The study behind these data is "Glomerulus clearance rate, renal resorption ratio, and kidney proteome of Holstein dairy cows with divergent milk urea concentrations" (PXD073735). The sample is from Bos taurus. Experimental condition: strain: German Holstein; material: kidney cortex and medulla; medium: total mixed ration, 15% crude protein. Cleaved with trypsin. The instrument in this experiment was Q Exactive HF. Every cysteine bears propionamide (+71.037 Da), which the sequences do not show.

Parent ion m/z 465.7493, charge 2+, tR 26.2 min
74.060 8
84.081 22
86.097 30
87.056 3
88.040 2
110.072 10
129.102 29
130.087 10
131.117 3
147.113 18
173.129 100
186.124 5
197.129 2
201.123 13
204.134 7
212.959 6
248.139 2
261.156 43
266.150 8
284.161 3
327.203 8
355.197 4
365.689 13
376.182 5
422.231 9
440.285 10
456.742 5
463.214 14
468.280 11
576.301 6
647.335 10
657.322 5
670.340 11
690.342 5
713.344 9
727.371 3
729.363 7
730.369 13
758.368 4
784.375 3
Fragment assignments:
y1	147.11
y2	261.16
y4	463.21
y5	576.30
b3	355.20
b4	468.28
b6	670.34
b7	784.38
y1-H2O	129.10
y1-NH3	130.09
a3	327.20
a4	440.29
prec-H2O++	456.74
imm(K-NH3)	84.08
imm(L/I)	86.10
imm(N)	87.06
imm(D)	88.04
Sequence: KPQ(deam)IDSNK
P(correct): 0.55
Other possibilities: KPQ(deam)ISDNK 0.05
The peaks leave doubt about the order of one residue pair.
Observed mass: 929.484 Da